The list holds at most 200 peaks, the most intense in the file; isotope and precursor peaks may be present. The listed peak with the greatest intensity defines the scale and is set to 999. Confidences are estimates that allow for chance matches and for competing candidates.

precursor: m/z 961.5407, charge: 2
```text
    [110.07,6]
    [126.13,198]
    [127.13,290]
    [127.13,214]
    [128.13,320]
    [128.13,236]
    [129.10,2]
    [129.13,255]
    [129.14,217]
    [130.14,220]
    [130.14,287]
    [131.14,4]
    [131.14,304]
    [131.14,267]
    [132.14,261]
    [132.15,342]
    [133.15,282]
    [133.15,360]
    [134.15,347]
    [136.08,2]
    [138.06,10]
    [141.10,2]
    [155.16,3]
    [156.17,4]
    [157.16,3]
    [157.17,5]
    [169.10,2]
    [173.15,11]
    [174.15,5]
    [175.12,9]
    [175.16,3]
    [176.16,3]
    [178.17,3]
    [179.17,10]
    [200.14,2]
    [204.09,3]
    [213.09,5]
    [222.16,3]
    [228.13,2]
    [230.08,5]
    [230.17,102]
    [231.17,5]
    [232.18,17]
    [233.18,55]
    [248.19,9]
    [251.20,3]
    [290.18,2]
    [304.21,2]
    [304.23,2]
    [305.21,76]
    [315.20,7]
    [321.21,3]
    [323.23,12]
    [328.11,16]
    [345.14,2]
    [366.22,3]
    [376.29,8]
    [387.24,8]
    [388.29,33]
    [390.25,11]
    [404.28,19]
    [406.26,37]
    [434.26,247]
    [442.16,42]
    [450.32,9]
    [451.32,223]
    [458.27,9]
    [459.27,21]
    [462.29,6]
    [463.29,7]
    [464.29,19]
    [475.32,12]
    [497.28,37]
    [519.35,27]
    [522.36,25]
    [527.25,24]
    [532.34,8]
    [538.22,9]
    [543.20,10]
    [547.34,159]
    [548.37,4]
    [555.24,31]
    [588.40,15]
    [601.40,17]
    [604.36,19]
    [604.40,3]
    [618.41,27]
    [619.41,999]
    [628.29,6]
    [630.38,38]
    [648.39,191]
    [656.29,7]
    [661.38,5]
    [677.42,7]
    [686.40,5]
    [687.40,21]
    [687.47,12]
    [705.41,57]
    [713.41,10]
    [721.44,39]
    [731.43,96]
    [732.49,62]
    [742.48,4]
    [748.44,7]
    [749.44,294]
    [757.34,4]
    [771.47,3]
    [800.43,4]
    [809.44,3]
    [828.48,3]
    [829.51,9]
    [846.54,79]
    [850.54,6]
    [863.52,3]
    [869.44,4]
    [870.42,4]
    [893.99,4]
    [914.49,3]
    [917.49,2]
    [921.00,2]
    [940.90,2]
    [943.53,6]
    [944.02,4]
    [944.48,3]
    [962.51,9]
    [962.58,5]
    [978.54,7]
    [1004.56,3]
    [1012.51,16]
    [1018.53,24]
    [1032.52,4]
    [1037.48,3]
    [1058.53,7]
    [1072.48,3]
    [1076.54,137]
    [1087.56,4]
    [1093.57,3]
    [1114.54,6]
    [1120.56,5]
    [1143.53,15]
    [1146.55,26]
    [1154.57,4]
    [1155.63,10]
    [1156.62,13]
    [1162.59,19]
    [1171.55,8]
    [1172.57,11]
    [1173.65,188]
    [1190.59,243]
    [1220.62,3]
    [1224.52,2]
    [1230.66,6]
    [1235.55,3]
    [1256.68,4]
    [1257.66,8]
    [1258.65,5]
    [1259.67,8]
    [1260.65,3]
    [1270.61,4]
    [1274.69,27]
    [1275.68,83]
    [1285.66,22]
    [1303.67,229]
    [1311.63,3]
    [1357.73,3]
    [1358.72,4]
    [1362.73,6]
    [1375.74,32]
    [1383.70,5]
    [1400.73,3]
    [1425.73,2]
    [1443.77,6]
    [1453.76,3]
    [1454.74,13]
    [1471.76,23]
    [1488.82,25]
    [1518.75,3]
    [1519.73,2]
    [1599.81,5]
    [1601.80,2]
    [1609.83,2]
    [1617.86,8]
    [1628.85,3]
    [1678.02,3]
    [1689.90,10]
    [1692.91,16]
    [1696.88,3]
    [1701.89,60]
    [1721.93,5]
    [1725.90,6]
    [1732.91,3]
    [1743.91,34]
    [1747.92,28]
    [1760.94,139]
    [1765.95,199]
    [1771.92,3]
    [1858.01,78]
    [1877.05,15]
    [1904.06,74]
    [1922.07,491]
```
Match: [+304.2071]-ELTTPDDNIPAK[+304.2071]
Certainty: almost certain
Formula: C72[13C]14H142N16[15N]4O28; Bond coverage: 9 of 11; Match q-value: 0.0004; Taxon: Python bivittatus; Neutral mass: 1921.067 Da; Residues whose order the peaks leave open: P5-D7
Peak labels:
451.32	y1
522.36	y2
619.41	y3
732.49	y4
846.54	y5
1173.65	y8
1274.69	y9
1375.74	y10
1488.82	y11
434.26	b1
547.34	b2
648.39	b3
749.44	b4
1076.54	b7
1190.59	b8
1303.67	b9
1400.73	b10
1471.76	b11
601.40	y3-H2O
829.51	y5-NH3
1155.63	y8-H2O
1156.62	y8-NH3
1256.68	y9-H2O
1257.66	y9-NH3
1357.73	y10-H2O
1358.72	y10-NH3
630.38	b3-H2O
731.43	b4-H2O
828.48	b5-H2O
1058.53	b7-H2O
1172.57	b8-H2O
1285.66	b9-H2O
1383.70	b10-NH3
1453.76	b11-H2O
1454.74	b11-NH3
406.26	a1
519.35	a2
721.44	a4
1162.59	a8
1275.68	a9
1443.77	a11
1922.07	precursor
141.10	PA-CO internal
169.10	PA internal
200.14	NI-CO internal
213.09	PD internal
228.13	NI internal
230.08	DN internal
328.11	PDD internal
442.16	PDDN internal
555.24	PDDNI internal
305.21	whole tag
126.13	reporter ion
127.13	reporter ion
127.13	reporter ion
128.13	reporter ion
128.13	reporter ion
129.13	reporter ion
129.14	reporter ion
130.14	reporter ion
130.14	reporter ion
131.14	reporter ion
131.14	reporter ion
131.14	reporter ion
132.14	reporter ion
132.15	reporter ion
133.15	reporter ion
133.15	reporter ion
134.15	reporter ion

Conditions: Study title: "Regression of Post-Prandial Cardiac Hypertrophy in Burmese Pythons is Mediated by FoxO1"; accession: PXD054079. Sample from Python bivittatus. Sample conditions: material: heart ventricle tissue; mixed: pooled feeding timepoints (TMT multiplex). Digestion of the proteins employed trypsin. Mass spectrometer used: Q Exactive HF-X. Fragments with a clear isotope pattern were recalculated as singly charged ions.